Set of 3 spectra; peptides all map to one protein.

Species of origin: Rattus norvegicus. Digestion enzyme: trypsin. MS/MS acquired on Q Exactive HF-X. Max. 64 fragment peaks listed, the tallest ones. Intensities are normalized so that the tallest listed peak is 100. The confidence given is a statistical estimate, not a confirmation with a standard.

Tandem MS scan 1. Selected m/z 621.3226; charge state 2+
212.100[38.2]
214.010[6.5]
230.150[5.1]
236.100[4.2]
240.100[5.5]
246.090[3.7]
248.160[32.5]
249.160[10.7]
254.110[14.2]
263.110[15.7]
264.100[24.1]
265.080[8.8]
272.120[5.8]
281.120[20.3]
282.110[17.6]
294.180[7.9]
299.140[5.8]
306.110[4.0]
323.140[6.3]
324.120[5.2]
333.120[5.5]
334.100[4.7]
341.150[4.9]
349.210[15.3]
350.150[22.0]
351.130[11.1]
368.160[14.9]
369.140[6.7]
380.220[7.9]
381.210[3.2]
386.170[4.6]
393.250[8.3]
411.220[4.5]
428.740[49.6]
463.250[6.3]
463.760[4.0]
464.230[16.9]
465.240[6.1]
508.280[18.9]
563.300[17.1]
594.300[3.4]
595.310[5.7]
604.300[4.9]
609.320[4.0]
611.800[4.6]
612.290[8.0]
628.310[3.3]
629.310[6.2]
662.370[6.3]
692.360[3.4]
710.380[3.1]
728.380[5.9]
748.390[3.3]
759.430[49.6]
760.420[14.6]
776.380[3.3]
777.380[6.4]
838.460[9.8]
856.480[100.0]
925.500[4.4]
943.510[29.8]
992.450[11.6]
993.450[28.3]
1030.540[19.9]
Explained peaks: y2 = 248.16 | y3 = 349.21 | y4 = 464.23 | y5 = 563.30 | y6 = 662.37 | y7 = 759.43 | y7 2+ = 380.22 | y8 = 856.48 | y8 2+ = 428.74 | y9 = 943.51 | y10 = 1030.54 | b2 = 212.10 | b3 = 299.14 | b4 = 386.17 | y2-H2O = 230.15 | y8-H2O = 838.46 | y9-H2O = 925.50 | y9-H2O 2+ = 463.25 | b3-H2O = 281.12 | b3-NH3 = 282.11 | b4-H2O = 368.16 | b4-NH3 = 369.14 | internal-PPV = 294.18 | internal-SPPV = 381.21 | internal-PPVV = 393.25 | internal-PPVVD = 508.28 | internal-PPVVDT = 609.32
Call: NPSSPPVVDTTK
Estimated confidence: almost certain, 99%

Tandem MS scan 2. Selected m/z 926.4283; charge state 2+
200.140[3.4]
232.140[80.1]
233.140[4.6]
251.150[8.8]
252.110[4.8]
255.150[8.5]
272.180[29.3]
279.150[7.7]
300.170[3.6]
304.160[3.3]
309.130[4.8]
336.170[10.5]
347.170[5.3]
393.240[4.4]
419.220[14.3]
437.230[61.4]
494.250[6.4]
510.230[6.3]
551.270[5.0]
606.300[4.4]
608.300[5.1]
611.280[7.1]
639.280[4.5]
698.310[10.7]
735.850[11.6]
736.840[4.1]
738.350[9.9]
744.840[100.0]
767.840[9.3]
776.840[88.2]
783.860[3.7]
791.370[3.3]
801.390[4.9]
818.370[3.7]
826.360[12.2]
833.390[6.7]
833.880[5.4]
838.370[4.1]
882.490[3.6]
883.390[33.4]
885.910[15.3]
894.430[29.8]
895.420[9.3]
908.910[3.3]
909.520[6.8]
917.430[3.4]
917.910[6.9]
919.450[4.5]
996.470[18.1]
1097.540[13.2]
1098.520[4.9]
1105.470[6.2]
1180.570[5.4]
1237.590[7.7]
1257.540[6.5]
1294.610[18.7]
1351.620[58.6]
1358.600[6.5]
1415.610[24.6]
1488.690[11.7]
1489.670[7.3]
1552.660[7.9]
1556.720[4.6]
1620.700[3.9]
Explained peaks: y2 = 232.14 | y3 = 347.17 | y4 = 510.23 | y5 = 611.28 | y6 = 698.31 | y8 = 826.36 | y9 = 883.39 | y10 = 996.47 | y11 = 1097.54 | y14 = 1358.60 | y15 = 1415.61 | y16 = 1552.66 | y16 2+ = 776.84 | y17 2+ = 833.39 | b2 = 300.17 | b3 = 437.23 | b4 = 494.25 | b5 = 551.27 | b6 = 608.30 | b16 = 1620.70 | y15-CH4SO = 1351.62 | y16-CH4SO = 1488.69 | y16-CH4SO 2+ = 744.84 | y16-H2O 2+ = 767.84 | y17-CH4SO 2+ = 801.39 | b3-H2O = 419.22 | b8-H2O = 838.37 | b16-CH4SO = 1556.72 | a2 = 272.18 | parent-CH4SO 2+ = 894.43 | parent-H2O 2+ = 917.43 | parent-NH3 2+ = 917.91 | internal-IH = 251.15 | internal-HGG = 252.11 | internal-HGGG = 309.13
Call: WIHGGGM(+15.99)TLGGASTYDGR
Estimated confidence: almost certain, 99%

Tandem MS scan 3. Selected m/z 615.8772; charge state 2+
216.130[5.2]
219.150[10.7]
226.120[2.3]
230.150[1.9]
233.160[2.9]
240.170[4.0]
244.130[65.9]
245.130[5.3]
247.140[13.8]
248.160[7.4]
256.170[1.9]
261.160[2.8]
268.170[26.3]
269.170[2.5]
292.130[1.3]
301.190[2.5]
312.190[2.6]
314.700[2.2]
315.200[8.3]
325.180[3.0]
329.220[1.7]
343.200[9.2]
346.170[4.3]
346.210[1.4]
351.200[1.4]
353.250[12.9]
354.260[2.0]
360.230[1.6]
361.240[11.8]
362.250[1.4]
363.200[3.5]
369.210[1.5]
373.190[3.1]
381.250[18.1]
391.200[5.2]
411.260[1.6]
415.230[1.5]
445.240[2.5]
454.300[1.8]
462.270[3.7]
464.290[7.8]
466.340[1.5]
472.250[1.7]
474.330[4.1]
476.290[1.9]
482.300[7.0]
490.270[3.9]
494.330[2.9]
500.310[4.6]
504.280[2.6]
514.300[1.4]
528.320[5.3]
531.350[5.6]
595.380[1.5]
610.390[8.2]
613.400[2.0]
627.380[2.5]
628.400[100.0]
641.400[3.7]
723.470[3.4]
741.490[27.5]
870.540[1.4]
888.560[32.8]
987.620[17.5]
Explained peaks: y2 = 248.16 | y3 = 361.24 | y4 = 474.33 | y5 = 531.35 | y6 = 628.40 | y6 2+ = 314.70 | y7 = 741.49 | y8 = 888.56 | y9 = 987.62 | b3 = 244.13 | b4 = 343.20 | b5 = 490.27 | y2-H2O = 230.15 | y6-H2O = 610.39 | y7-H2O = 723.47 | y8-H2O = 870.54 | b3-H2O = 226.12 | b5-H2O = 472.25 | a3 = 216.13 | a5 = 462.27 | internal-FL = 261.16 | internal-VVF = 346.21 | internal-VFL = 360.23 | internal-LPGL = 381.25 | internal-PGLLT = 482.30
Call: SGVVFLPGLLTK
Estimated confidence: almost certain, 99%

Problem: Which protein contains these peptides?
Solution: Liver carboxylesterase 1F (Ces1f, Q64573).

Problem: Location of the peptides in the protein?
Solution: NPSSPPVVDTTK (19-30), WIHGGGMTLGGASTYDGR (138-155), SGVVFLPGLLTK (247-258).

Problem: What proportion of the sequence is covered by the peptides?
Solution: Covered: 42 of 561 residues = 7%.